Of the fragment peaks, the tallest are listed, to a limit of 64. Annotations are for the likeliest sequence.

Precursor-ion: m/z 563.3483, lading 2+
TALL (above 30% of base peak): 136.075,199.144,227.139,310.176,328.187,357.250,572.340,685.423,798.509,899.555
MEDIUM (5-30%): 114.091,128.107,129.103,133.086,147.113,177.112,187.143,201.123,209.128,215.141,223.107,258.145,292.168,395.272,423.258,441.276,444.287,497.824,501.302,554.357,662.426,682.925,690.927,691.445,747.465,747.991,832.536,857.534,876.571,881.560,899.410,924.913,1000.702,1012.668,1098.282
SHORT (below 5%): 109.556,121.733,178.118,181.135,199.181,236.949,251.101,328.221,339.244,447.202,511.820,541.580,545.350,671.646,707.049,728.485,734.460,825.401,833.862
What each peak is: {"y1": 147.11, "y3": 357.25, "y4": 444.29, "y5": 501.30, "y6": 572.34, "y7": 685.42, "y8": 798.51, "y9": 899.56, "b2": 227.14, "b3": 328.19, "b4": 441.28, "b5": 554.36, "y1-18": 129.10, "y10-18^2+": 497.82, "b2-18": 209.13, "b3-18": 310.18, "b4-18": 423.26, "a2": 199.14, "int. LT-28": 187.14, "int. LT": 215.14, "int. LTL": 328.22}
Candidates:
- [+42.0106]-ALTLIAGSPLK (confidence 99%)
Elemental formula: C52H92N12O15
Calculated monoisotopic mass: 1124.6805 Da
Explained intensity: 66%
Backbone bonds with an ion: 8 of 10
Species: Homo sapiens
Observed mass: 1124.682 Da
Order not shown by the fragments: A1-L2, P9-L10

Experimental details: The sample is from Homo sapiens. The peptides come from proteins digested with trypsin. Fragmentation by HCD.